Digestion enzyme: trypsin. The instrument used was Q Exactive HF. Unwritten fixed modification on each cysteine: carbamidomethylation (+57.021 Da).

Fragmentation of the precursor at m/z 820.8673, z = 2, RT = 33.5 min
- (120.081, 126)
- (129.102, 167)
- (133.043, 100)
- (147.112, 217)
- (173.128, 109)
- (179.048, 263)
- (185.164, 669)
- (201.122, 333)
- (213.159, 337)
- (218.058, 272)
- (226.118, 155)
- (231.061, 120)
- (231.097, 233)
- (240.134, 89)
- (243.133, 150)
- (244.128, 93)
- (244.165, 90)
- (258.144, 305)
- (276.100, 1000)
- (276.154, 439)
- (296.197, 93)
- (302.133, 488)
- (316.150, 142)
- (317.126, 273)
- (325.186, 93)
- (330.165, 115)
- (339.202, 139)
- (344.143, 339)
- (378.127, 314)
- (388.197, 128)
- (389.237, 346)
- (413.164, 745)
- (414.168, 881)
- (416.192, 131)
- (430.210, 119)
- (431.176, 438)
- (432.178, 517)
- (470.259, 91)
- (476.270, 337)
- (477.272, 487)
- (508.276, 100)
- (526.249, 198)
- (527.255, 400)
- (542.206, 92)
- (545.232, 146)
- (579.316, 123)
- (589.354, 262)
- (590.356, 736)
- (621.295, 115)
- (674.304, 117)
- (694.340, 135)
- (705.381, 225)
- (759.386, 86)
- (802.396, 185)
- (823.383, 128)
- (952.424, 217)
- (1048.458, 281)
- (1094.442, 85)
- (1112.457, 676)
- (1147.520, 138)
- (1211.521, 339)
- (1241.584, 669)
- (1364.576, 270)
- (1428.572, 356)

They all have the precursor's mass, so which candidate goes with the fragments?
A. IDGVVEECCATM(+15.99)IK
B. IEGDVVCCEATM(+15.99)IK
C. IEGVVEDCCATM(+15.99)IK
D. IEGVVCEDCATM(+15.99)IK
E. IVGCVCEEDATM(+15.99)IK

E, peptide IVGCVCEEDATM(+15.99)IK. Ion types: b and y; matched: 3 for A, 4 for B, 4 for C, 4 for D and 11 for E.

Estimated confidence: 99%
What each peak is: 129.102 [y1-H2O] | 133.043 [immonium C(cam)] | 147.112 [y1] | 185.164 [a2] | 213.159 [b2] | 430.210 [b4] | 508.276 [y4] | 579.316 [y5] | 694.340 [y6] | 759.386 [y7-CH4SO] | 823.383 [y7] | 952.424 [y8] | 1048.458 [y9-CH4SO] | 1094.442 [y9-H2O] | 1112.457 [y9] | 1147.520 [y10-CH4SO] | 1211.521 [y10] | 1364.576 [y12-CH4SO] | 1428.572 [y12]